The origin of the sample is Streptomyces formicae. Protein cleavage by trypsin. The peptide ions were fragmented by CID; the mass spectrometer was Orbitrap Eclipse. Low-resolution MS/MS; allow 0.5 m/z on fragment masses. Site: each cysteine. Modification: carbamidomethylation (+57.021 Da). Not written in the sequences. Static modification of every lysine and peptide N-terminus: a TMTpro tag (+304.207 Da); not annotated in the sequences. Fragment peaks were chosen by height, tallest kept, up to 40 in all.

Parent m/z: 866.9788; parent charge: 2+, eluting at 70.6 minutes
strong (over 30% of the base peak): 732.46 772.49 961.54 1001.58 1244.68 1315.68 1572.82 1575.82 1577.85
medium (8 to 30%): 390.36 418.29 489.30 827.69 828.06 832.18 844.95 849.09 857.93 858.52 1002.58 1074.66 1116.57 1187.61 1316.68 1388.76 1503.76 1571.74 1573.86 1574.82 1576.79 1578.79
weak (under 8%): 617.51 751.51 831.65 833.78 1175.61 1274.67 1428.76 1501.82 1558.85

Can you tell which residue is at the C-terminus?
R (arginine).

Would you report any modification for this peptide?
None to report.

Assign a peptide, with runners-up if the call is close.
LAGADGGDLTVNIGR (high)

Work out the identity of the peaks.
m/z 390.36: a1
m/z 418.29: b1
m/z 489.30: b2
m/z 617.51: b4
m/z 732.46: b5
m/z 772.49: y7
m/z 857.93: prec-H2O^2
m/z 961.54: b8
m/z 1001.58: y10
m/z 1002.58: y10 isotope
m/z 1074.66: b9
m/z 1116.57: y11
m/z 1175.61: b10
m/z 1187.61: y12
m/z 1244.68: y13
m/z 1274.67: b11
m/z 1315.68: y14
m/z 1316.68: y14 isotope
m/z 1388.76: b12
m/z 1501.82: b13
m/z 1558.85: b14

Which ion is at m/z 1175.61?
m/z 1175.61 represents b10, namely the first 10 residues (LAGADGGDLT), charge 1+.